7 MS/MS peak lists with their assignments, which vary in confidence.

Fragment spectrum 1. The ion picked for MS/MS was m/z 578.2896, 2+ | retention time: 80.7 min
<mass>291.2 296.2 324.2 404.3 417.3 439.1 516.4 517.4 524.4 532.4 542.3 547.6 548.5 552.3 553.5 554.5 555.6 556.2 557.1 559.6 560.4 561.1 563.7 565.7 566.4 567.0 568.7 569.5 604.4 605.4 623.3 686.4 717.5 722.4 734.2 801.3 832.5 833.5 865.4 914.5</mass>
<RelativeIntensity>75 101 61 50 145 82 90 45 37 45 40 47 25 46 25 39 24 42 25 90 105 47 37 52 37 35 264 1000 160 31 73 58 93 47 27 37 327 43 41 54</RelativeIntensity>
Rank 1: C[Carbamidomethyl]YDLSLIGSK (firm, 99%)
Modified residues: carbamidomethylation on C1 | Precursor mass error: +0.4 ppm | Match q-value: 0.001 | Protein's organism: Saccharomyces cerevisiae
Marked peaks: 291.2 y3; 296.2 a2; 324.2 b2; 404.3 y4; 439.1 b3; 552.3 b4; 569.5 p-H2O++; 604.4 y6; 605.4 y6 13C; 717.5 y7; 832.5 y8; 833.5 y8 13C; 865.4 b7

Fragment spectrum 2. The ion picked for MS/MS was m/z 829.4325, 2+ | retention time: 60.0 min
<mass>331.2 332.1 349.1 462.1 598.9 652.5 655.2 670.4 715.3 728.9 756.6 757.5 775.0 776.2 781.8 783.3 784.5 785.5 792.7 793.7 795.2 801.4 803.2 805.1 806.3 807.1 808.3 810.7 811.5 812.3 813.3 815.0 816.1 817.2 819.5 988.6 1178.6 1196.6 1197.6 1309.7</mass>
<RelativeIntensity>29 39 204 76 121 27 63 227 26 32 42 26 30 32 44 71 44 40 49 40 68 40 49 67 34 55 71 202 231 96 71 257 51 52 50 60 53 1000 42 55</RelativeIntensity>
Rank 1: NSFIPSTQIPHSTTK (firm, 98%)
Modified residues: none | Precursor mass error: +2.0 ppm | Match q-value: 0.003 | Protein's organism: Saccharomyces cerevisiae
Marked peaks: 349.1 b3 or y3; 462.1 b4; 598.9 y11++; 670.4 y6; 728.9 y13++; 783.3 y7; 988.6 b9; 1178.6 y11-H2O; 1196.6 y11; 1197.6 y11 13C

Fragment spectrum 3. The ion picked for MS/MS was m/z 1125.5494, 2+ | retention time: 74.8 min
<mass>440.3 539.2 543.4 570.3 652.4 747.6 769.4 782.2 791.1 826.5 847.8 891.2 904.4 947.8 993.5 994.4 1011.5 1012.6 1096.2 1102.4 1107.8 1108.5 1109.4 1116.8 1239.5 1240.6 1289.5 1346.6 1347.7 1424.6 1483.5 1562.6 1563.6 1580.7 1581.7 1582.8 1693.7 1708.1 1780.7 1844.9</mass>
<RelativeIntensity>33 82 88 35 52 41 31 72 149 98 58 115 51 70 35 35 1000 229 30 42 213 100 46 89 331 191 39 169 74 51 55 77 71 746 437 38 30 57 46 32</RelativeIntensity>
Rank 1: SGLVLSLPHGYDGQGPEHSSGR (firm, 99%)
Modified residues: none | Precursor mass error: +0.8 ppm | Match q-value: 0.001 | Protein's organism: Saccharomyces cerevisiae
Marked peaks: 539.2 b6-H2O; 543.4 y5; 652.4 b7-H2O; 769.4 y7; 791.1 y15++; 826.5 y8; 847.8 y16++; 891.2 y17++; 904.4 b9; 947.8 y18++; 993.5 y10-H2O; 994.4 y10-NH3; 1011.5 y10; 1012.6 y10 13C; 1108.5 y11-H2O; 1116.8 p-H2O++; 1239.5 b12; 1240.6 b12 13C; 1289.5 y12; 1346.6 y13; 1347.7 y13 13C; 1424.6 b14; 1483.5 y14; 1562.6 y15-H2O; 1563.6 y15-H2O 13C; 1580.7 y15; 1581.7 y15 13C; 1693.7 y16; 1708.1 b17; 1780.7 y17; 1844.9 b18

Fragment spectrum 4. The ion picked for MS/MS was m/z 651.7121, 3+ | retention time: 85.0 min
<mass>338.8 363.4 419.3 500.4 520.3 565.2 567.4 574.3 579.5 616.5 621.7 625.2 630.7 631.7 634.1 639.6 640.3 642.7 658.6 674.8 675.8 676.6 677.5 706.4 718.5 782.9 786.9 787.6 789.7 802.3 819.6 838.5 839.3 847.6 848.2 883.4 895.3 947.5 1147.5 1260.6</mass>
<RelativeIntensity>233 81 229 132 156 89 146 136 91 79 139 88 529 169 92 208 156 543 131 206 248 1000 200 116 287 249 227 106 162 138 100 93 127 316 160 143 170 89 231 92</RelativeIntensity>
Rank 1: RGRPPIIDLPYIQRMK (tentative, 60%); alternatively anything else (tentative, 40%)
Marked peaks: 630.7 b11-H2O++ or y10-NH3++; 640.3 b11++; 838.5 y6 or b14++

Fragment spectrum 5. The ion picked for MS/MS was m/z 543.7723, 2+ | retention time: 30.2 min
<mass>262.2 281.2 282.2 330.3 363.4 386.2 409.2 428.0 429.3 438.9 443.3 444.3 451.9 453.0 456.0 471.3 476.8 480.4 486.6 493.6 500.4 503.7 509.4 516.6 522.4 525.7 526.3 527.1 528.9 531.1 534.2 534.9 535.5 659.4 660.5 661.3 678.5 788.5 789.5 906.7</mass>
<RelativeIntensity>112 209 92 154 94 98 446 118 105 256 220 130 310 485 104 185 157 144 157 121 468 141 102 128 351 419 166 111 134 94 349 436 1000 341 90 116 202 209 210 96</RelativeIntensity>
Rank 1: SPNEHIFSR (firm, 99%)
Modified residues: none | Precursor mass error: +4.3 ppm | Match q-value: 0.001 | Protein's organism: Saccharomyces cerevisiae
Marked peaks: 262.2 y2; 281.2 b3-H2O; 330.3 y5++; 409.2 y3; 451.9 y7++; 500.4 y8++; 522.4 y4; 534.9 p-H2O++; 659.4 y5; 660.5 y5 13C; 661.3 b6-NH3; 678.5 b6; 788.5 y6

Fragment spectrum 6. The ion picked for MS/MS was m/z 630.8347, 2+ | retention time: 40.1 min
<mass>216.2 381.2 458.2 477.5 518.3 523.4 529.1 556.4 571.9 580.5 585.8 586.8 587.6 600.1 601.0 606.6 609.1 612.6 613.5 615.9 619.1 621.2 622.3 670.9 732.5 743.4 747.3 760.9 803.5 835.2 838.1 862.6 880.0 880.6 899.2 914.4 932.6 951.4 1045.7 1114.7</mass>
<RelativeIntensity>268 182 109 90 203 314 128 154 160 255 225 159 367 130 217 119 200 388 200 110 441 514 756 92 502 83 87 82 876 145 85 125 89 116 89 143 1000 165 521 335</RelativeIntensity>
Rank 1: TNIEALTHAYK (firm, 99%)
Modified residues: none | Precursor mass error: +3.0 ppm | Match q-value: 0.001 | Protein's organism: Saccharomyces cerevisiae
Marked peaks: 216.2 b2; 381.2 y3; 458.2 b4; 518.3 y4; 523.4 y9++; 580.5 y10++; 622.3 p-H2O++; 732.5 y6; 743.4 b7; 803.5 y7; 862.6 b8-H2O; 880.6 b8; 932.6 y8; 951.4 b9; 1045.7 y9; 1114.7 b10

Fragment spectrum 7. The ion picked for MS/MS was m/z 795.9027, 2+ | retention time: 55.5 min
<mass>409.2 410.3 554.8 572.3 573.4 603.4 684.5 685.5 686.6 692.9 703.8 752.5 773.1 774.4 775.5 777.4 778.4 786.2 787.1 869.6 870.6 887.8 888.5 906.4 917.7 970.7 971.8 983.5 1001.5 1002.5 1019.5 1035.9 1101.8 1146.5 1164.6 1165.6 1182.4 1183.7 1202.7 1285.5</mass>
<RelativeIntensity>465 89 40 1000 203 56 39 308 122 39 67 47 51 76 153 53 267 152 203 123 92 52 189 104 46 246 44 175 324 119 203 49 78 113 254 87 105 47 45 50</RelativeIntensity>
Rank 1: TGTETMTALLYPHR (firm, 99%)
Modified residues: none | Precursor mass error: +2.3 ppm | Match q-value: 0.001 | Protein's organism: Saccharomyces cerevisiae
Marked peaks: 409.2 y3; 410.3 y3 13C; 572.3 y4; 573.4 y4 13C; 603.4 b6-H2O; 685.5 y5; 686.6 y5 13C; 775.5 b8-H2O; 787.1 p-H2O++; 869.6 y7; 888.5 b9-H2O; 906.4 b9; 970.7 y8; 971.8 y8 13C; 1001.5 b10-H2O; 1002.5 b10-H2O 13C; 1019.5 b10; 1101.8 y9; 1164.6 b11-H2O; 1165.6 b11-H2O 13C; 1182.4 b11; 1202.7 y10

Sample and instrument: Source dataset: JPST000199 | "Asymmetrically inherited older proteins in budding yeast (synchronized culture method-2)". Sample: Saccharomyces cerevisiae. Digestion: trypsin. The instrument was LTQ Orbitrap. Fragment tolerance: 0.5 m/z.